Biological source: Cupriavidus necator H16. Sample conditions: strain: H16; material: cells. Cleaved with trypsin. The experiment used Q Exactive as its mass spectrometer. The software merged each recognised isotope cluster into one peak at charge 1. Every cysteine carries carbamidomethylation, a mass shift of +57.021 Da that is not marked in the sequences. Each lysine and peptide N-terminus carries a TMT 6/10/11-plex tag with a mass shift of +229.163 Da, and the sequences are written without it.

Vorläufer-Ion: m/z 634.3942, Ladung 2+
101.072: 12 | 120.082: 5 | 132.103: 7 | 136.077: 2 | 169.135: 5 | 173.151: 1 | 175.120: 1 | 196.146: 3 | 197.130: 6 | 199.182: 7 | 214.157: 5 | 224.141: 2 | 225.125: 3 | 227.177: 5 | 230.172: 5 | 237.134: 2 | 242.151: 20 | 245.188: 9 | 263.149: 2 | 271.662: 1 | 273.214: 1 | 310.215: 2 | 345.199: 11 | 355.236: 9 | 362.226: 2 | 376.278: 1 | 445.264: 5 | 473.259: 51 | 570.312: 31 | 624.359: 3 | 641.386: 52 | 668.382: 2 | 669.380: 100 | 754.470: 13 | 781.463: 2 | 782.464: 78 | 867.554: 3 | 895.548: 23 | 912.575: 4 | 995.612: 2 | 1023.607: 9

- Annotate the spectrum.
  132.103  y1 +L
245.188  y2 +L
345.199  b1 +D
473.259  b2 +Q
570.312  b3 +P
669.380  b4 +V
782.464  b5 +I
895.548  b6 +L
1023.607  b7 +Q
227.177  y2-18
355.236  y3-18
445.264  a2
641.386  a4
754.470  a5
867.554  a6
995.612  a7
169.135  PV-28 internal
197.130  PV internal
214.157  LQ-28 internal
242.151  LQ internal
310.215  PVI internal
101.072  imm(Q)
230.172  cleaved tag

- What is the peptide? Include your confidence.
  DQPVILQLL
Assignment confidence: very high, 99%
Could also be: none in contention

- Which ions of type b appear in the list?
  b1, b2, b3, b4, b5, b6 and b7.

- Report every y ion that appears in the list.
  y1 and y2.

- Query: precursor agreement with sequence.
  Calculated m/z 634.3948 implies an error of -0.9 ppm.

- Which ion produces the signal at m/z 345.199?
  Peak at m/z 345.199, assigned b1: the first residue (D), charge 1+.